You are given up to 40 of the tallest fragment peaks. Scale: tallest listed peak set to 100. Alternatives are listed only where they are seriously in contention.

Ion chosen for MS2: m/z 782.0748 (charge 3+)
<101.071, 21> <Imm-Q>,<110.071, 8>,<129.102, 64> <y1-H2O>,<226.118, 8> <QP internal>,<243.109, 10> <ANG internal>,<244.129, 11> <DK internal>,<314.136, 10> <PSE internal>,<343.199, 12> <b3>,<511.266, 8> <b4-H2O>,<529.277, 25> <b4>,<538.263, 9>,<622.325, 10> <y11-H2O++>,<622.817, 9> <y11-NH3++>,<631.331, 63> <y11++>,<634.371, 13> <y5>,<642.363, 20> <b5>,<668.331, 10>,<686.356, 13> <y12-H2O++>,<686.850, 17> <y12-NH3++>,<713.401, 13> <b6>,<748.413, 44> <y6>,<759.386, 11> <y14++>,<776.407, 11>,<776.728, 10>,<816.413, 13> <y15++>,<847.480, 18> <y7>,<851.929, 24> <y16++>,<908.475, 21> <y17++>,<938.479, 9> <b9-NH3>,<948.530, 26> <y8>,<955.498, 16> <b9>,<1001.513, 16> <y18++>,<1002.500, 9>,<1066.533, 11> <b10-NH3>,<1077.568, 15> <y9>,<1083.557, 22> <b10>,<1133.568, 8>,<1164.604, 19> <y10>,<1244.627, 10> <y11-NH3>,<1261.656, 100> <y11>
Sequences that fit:
1. VDKWLANGAQPSETVNSMIRK [near certain]
Modifications: none | Theoretical neutral mass: 2343.2005 Da | Precursor error: +0.9 ppm | Share of listed intensity explained: 92% | Protein match: Small ribosomal subunit protein bS16 (rpsP, B2UMG5) | Location: 56-76 | Order not shown by the fragments: V1-K3, G8-A9, S17-K21

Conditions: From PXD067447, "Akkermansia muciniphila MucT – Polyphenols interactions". The sample analysed here came from Akkermansia muciniphila ATCC BAA-835. Sample conditions: strain: MucT (ATCC BAA-835); material: cells; medium: basal medium; treatment: vehicle control; time: 21 h. Digestion protease: trypsin. The peptide ions were fragmented by HCD; the mass spectrometer was Orbitrap Exploris 480.